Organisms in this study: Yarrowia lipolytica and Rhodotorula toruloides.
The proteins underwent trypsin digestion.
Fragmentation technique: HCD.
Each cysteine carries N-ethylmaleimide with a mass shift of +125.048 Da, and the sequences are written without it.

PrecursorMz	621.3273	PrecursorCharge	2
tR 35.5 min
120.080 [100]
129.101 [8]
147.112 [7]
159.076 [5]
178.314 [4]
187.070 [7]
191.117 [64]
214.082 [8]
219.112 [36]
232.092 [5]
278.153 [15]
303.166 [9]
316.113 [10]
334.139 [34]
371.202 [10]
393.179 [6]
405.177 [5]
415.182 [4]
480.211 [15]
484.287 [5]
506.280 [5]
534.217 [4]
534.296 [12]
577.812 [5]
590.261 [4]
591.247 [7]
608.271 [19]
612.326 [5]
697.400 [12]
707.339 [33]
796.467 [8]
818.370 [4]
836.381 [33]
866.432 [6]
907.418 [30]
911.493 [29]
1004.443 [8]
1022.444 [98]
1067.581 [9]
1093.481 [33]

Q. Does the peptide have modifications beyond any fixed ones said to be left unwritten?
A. No, there is none to report.

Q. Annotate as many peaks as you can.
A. [(147.112, "y1 +K"), (371.202, "y3 +SH"), (484.287, "y4 +I"), (697.400, "y6 +NV"), (796.467, "y7 +V"), (911.493, "y8 +D"), (1067.581, "y10 +GV"), (534.296, "y10 2+"), (577.812, "y11 2+ +S"), (232.092, "b3 +SSG"), (129.101, "y1-H2O"), (214.082, "b3-H2O"), (612.326, "precursor-H2O 2+")]

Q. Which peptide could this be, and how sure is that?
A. SSGVDVNVISHK, probability 99%
Looks chimeric with: FADAEVQSDMK (2+), giving b2 219.112, y2 278.153, b3 334.139, y3 393.179, b4 405.177, y4 480.211, b5 534.217, y5 608.271, y6 707.339, y7 836.381, y8 907.418, y9 1022.444, y10 1093.481